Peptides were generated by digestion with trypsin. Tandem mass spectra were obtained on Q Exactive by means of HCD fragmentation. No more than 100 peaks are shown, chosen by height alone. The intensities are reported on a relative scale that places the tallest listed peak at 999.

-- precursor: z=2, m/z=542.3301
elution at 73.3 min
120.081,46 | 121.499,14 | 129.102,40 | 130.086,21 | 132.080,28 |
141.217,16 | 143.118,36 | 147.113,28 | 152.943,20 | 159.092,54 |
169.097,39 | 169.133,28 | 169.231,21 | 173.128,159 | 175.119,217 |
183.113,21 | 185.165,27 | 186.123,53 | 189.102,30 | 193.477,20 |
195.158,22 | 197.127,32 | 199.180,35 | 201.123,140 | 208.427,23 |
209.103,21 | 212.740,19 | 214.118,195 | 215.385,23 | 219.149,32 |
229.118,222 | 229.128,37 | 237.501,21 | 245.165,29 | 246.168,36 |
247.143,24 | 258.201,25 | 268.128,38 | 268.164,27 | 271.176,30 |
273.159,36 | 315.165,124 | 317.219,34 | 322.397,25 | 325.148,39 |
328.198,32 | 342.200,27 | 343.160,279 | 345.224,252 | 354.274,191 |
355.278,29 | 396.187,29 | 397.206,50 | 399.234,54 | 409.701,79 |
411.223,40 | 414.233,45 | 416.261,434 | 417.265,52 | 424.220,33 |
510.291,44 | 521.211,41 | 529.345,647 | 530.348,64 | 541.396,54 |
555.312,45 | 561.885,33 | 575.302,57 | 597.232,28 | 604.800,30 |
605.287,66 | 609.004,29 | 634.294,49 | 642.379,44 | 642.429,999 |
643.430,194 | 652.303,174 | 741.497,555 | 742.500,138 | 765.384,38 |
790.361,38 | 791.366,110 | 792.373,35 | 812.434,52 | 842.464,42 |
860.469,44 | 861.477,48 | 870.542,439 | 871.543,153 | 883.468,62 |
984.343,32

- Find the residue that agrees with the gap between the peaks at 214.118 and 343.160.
  A difference of 129.042 is observed; it matches glutamate (E), residue mass 129.043.

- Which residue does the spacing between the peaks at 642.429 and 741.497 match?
  The two peaks differ by 99.068; this matches valine (V), residue mass 99.068.

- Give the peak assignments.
  175.119: y1
186.123: a3
201.123: int VE-CO
214.118: b3
229.118: int VE
271.176: y2-NH3
315.165: a4
325.148: b4-H2O
328.198: y3-NH3
342.200: int EVL
343.160: b4
345.224: y3
399.234: y4-NH3
416.261: y4
417.265: y4 isotope
424.220: b5-H2O
529.345: y5
530.348: y5 isotope
555.312: b6
642.429: y6
643.430: y6 isotope
741.497: y7
742.500: y7 isotope
870.542: y8
871.543: y8 isotope

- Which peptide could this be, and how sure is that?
  GGVEVLIAGLR
Assignment confidence: confident
Runners-up: none found
Looks chimeric with: HANESLIATIEEGLK, 3+, precursor 542.29. Ions: y1 147.113, b2 209.103, y3 317.219, y5 575.302, b6 652.303, b7 765.384, y8 860.469